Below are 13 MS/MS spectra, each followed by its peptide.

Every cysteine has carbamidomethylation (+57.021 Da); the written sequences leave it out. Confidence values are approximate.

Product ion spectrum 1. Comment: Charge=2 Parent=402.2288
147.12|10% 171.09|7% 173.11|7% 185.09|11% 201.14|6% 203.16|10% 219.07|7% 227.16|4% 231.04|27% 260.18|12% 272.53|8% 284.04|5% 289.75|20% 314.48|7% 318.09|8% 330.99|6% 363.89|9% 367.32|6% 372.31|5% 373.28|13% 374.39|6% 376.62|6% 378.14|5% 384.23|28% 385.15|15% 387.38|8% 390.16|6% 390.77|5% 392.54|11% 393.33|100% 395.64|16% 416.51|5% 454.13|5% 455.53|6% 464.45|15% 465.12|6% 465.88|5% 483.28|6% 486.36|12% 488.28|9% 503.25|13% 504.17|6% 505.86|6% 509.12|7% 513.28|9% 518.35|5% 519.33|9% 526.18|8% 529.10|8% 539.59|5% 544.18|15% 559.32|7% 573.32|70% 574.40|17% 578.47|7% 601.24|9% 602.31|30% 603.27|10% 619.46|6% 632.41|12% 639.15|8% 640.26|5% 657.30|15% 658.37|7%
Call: DDSLLIK
Conf.: very likely
Assignments:
y1: 147.12
b2: 231.04
y2: 260.18
b3: 318.09
y3: 373.28
precursor-18^2: 393.33
y4: 486.36
b5-18: 526.18
b5: 544.18
y5: 573.32
y5+i: 574.40
b6: 657.30
b6+i: 658.37

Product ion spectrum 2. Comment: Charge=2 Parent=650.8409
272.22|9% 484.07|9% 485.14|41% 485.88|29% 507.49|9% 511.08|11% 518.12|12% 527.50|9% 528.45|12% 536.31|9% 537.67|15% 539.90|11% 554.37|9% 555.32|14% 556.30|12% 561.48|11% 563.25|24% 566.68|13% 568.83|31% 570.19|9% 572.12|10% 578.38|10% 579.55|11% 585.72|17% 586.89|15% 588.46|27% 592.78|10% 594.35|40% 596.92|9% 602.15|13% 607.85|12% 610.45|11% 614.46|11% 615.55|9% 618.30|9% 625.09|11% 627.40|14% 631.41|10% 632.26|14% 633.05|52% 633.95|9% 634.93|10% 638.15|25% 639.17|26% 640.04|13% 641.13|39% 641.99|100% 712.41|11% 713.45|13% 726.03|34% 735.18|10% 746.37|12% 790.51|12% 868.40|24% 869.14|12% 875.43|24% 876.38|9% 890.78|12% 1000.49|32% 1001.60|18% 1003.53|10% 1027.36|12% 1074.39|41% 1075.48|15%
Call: LIAQEDIEDVR
Conf.: near certain
Assignments:
y4: 518.12
b5: 555.32
y10^2: 594.35
y5: 631.41
precursor-18^2: 641.99
y6: 746.37
y7: 875.43
y7+i: 876.38
y8: 1003.53
b9: 1027.36
y9: 1074.39
y9+i: 1075.48

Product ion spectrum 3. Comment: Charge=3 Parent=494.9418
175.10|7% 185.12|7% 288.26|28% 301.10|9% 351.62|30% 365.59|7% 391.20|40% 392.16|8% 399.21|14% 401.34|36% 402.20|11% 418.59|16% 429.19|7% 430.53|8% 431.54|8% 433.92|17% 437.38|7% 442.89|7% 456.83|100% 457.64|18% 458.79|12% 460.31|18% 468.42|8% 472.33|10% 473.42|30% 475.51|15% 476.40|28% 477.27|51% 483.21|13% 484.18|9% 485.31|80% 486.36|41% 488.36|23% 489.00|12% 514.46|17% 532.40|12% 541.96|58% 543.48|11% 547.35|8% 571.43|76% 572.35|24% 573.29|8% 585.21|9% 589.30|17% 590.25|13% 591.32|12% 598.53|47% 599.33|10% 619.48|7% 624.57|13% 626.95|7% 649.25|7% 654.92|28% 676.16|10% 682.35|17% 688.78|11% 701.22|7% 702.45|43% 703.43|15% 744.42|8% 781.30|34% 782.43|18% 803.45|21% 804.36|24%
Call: RPPDTDVMGLLLR
Conf.: near certain
Assignments:
y1: 175.10
y2: 288.26
b7^2: 391.20
y3: 401.34
y3+i: 402.20
b8^2: 456.83
b9-18^2: 476.40
b9^2: 485.31
precursor-18^3: 489.00
y4: 514.46
b10^2: 541.96
y5: 571.43
y5+i: 572.35
b11^2: 598.53
b12^2 or y12-18^2: 654.92
b6: 682.35
y6: 702.45
y6+i: 703.43
b7: 781.30
b7+i: 782.43

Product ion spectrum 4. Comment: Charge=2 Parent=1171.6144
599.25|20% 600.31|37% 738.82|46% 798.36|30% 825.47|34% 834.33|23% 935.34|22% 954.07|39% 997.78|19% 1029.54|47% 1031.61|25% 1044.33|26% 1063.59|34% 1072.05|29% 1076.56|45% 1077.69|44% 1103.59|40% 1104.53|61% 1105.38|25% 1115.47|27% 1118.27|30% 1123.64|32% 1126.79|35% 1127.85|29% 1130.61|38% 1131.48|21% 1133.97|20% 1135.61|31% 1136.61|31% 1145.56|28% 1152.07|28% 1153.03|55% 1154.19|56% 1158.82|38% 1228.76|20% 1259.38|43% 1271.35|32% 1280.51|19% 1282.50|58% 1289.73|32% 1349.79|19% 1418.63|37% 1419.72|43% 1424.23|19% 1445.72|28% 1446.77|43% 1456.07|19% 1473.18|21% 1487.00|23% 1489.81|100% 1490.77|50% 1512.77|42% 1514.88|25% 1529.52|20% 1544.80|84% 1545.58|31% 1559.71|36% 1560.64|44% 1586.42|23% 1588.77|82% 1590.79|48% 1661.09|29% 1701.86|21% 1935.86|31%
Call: LLDELGIVAEDAPVDQFTALGR
Conf.: very likely
Assignments:
y10: 1103.59
y21^2: 1115.47
y12: 1289.73
y13: 1418.63
y14: 1489.81
y14+i: 1490.77
y15: 1588.77
y16: 1701.86

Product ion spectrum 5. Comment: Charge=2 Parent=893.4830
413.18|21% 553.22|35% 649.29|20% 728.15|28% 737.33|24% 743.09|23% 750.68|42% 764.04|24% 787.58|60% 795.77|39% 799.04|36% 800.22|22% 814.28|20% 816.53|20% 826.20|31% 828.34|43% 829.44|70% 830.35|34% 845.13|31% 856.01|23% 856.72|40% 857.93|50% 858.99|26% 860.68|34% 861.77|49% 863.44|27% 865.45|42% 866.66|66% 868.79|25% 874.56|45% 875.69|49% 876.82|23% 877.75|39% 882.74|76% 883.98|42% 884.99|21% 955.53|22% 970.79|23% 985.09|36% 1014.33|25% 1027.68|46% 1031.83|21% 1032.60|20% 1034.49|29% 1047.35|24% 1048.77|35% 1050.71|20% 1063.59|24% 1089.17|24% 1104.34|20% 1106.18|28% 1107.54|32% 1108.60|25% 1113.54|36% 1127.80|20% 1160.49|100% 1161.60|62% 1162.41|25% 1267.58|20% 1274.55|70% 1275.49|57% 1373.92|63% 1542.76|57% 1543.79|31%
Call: LVTVVNPGNPSGMYIPK
Conf.: near certain
Assignments:
b4: 413.18
y14^2: 737.33
y15^2: 787.58
y10: 1063.59
y11: 1160.49
y11+i: 1161.60
y12: 1274.55
y12+i: 1275.49
y13: 1373.92
b15: 1542.76
b15+i: 1543.79

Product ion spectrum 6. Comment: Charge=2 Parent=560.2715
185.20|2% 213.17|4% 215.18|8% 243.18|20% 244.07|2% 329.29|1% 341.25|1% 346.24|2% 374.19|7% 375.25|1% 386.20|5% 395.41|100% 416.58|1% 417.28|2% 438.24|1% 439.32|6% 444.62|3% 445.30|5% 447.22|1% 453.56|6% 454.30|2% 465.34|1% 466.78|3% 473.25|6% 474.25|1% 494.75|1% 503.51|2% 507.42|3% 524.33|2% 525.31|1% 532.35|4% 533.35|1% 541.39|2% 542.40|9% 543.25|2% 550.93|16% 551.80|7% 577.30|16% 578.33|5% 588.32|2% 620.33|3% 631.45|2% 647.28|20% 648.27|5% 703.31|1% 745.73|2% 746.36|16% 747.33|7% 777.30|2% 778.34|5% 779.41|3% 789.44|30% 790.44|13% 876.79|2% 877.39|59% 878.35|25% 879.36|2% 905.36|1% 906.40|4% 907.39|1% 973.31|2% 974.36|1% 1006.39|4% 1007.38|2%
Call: IEMVDDAAQK
Conf.: near certain
Assignments:
a2: 215.18
b2: 243.18
b3: 374.19
b3+i: 375.25
y4: 417.28
y8^2: 439.32
a4: 445.30
b4: 473.25
b4+i: 474.25
y5: 532.35
y5+i: 533.35
precursor-18^2: 550.93
y6: 647.28
y6+i: 648.27
b6: 703.31
y7: 746.36
y7+i: 747.33
y8: 877.39
y8+i: 878.35
b9: 973.31
b9+i: 974.36
y9: 1006.39
y9+i: 1007.38

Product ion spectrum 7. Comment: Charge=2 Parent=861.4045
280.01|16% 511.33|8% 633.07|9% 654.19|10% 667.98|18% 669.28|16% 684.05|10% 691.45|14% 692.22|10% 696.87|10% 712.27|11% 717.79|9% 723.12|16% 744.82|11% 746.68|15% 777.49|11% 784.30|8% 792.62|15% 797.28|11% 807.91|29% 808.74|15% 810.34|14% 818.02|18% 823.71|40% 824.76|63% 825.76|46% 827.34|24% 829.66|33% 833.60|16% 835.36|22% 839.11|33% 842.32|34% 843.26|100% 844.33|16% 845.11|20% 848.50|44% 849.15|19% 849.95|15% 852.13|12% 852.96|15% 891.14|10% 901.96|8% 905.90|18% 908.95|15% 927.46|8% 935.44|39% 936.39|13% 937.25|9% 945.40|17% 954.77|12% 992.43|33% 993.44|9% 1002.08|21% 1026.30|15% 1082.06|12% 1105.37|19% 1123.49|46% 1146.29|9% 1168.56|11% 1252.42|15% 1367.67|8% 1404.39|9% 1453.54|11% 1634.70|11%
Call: APSVDEMGSAGGTTSNLK
Conf.: near certain
Assignments:
b7-18: 712.27
y8 or y16^2: 777.49
y9: 848.50
y10: 935.44
y10+i: 936.39
b10: 945.40
y11: 992.43
y11+i: 993.44
y12: 1123.49
y13: 1252.42
y14: 1367.67

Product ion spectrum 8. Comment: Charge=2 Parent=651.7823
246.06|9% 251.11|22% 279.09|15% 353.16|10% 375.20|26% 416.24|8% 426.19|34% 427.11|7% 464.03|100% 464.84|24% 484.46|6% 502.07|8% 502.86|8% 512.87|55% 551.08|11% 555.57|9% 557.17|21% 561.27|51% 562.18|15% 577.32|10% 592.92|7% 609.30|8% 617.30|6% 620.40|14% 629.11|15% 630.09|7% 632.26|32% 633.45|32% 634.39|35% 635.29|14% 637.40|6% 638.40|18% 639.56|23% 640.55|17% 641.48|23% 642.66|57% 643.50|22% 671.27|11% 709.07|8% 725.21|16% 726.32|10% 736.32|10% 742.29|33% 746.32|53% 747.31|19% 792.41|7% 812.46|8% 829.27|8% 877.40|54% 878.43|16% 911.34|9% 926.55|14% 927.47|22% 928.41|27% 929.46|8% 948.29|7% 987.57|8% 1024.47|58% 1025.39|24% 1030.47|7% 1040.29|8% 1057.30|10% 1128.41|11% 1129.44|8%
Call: DYFMNAWEAR
Conf.: near certain
Assignments:
y2: 246.06
a2: 251.11
b2: 279.09
y3: 375.20
b3: 426.19
b3+i: 427.11
y8^2: 512.87
b4: 557.17
y4: 561.27
y4+i: 562.18
y5: 632.26
precursor-18^2: 642.66
b5: 671.27
b6-17: 725.21
b6: 742.29
y6: 746.32
y6+i: 747.31
y7: 877.40
y7+i: 878.43
b7-17: 911.34
b7: 928.41
b7+i: 929.46
y8: 1024.47
y8+i: 1025.39
b8-17: 1040.29
b8: 1057.30
b9: 1128.41
b9+i: 1129.44

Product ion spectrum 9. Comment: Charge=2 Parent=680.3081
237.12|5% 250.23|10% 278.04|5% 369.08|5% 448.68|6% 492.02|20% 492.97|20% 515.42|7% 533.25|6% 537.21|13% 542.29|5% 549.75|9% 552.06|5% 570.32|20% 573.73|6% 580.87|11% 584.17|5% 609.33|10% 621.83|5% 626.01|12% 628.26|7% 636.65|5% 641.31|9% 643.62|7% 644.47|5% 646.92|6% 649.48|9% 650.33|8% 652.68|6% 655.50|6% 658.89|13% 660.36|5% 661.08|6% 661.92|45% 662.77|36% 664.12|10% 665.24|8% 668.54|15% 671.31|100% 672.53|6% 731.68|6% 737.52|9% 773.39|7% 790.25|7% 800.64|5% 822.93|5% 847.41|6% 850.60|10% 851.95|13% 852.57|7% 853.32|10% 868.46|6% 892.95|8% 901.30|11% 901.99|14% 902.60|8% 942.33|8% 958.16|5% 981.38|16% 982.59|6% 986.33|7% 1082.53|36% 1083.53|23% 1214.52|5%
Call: NYTETSGMETVK
Conf.: very likely
Assignments:
a2: 250.23
b2: 278.04
b5: 609.33
y6: 664.12
precursor-18^2: 671.31
y9: 981.38
y10: 1082.53
y10+i: 1083.53

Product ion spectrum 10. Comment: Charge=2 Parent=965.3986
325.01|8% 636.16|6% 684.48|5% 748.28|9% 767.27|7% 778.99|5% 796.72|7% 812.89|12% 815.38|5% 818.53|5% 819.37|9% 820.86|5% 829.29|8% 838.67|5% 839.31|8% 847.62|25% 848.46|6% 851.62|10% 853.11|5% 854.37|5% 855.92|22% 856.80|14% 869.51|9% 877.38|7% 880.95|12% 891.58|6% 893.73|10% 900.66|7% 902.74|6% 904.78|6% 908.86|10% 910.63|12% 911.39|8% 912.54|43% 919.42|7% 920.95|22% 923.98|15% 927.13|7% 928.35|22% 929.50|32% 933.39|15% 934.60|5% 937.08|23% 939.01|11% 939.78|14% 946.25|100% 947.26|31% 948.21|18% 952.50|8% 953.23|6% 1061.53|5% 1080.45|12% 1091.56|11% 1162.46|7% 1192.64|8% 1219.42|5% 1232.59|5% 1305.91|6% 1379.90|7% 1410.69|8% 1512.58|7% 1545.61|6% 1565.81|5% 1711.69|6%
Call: KGDSQDESVDTTM(+15.99)ETAEA
Conf.: very likely
Assignments:
a8: 819.37
b8-18: 829.29
b8: 847.62
b8+i: 848.46
y8: 869.51
b17^2: 920.95
b9-18: 928.35
b9-17: 929.50
b9: 946.25
b9+i: 947.26
b10: 1061.53
b11: 1162.46
b13: 1410.69
b16: 1711.69

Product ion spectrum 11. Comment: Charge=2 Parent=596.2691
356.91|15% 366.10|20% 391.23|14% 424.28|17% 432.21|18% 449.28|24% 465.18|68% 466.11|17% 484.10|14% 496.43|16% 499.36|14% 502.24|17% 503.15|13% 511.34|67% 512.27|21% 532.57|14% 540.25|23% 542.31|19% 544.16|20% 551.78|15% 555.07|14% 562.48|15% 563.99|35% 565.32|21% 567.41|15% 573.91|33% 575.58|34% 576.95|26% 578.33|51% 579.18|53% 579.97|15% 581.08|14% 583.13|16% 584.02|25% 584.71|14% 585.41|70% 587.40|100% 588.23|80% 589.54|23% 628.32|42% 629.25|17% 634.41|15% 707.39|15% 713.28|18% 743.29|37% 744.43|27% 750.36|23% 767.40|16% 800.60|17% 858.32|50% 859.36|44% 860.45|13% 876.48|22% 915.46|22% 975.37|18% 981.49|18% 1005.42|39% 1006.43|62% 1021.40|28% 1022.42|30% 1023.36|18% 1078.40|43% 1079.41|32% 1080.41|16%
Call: LGYDDGFNYK
Conf.: near certain
Assignments:
y3: 424.28
b4: 449.28
y8^2: 511.34
precursor-18^2: 587.40
y5: 628.32
y5+i: 629.25
y6: 743.29
b7-18: 750.36
y7: 858.32
y8: 1021.40
y9: 1078.40
y9+i: 1079.41

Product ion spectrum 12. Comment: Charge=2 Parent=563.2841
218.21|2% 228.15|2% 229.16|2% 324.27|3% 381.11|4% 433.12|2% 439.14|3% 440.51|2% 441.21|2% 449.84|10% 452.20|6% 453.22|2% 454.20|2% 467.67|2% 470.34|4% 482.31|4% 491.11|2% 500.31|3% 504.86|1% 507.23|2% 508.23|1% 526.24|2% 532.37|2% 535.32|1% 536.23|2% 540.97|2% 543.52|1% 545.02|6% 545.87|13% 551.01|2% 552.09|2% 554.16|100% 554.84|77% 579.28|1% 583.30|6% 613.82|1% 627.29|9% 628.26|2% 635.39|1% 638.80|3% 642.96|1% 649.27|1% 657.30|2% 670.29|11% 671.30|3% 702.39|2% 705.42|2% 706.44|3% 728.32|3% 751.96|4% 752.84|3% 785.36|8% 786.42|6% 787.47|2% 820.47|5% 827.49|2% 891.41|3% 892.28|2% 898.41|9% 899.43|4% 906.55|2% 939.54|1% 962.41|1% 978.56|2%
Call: QVLDSMAYAK
Conf.: near certain
Assignments:
b2: 228.15
b3-17: 324.27
y3: 381.11
b4-17: 439.14
y8^2: 449.84
y4: 452.20
y4+i: 453.22
b5-17: 526.24
precursor-18^2: 554.16
y5: 583.30
b6-17: 657.30
y6: 670.29
y6+i: 671.30
b7-17: 728.32
y7: 785.36
b8-17: 891.41
b8-17+i: 892.28
y8: 898.41
y8+i: 899.43

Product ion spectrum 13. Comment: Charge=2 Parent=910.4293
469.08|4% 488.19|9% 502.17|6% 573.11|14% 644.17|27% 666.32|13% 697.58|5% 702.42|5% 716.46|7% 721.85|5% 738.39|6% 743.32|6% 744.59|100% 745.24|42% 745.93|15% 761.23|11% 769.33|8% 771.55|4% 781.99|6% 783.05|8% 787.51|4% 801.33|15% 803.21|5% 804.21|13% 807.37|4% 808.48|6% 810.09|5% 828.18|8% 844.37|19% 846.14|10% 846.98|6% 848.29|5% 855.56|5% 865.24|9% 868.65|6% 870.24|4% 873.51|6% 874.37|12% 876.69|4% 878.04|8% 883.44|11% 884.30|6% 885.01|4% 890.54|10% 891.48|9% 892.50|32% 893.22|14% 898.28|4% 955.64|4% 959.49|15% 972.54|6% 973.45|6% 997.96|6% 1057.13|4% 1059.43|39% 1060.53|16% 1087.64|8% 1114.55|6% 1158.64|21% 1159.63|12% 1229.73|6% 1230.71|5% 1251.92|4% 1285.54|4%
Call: EQM(+15.99)DAAVSQGADIAELR
Conf.: near certain
Assignments:
y4: 488.19
b4-18: 502.17
b5-18: 573.11
b6-18: 644.17
y6: 716.46
b7-18: 743.32
b7: 761.23
y7-18: 769.33
y8: 844.37
y16^2: 846.14
b8: 848.29
y9: 972.54
y10: 1059.43
y10+i: 1060.53
y11: 1158.64
y11+i: 1159.63
y12: 1229.73
y12+i: 1230.71

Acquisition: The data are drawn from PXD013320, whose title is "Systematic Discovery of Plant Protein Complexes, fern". The sample was taken from Ceratopteris richardii. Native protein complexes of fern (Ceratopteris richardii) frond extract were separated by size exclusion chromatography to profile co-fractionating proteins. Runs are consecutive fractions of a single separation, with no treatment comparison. The peptides come from proteins digested with trypsin. The mass spectrometer used for acquisition was Orbitrap Fusion. The fragment scans are low resolution (about ±0.5 m/z).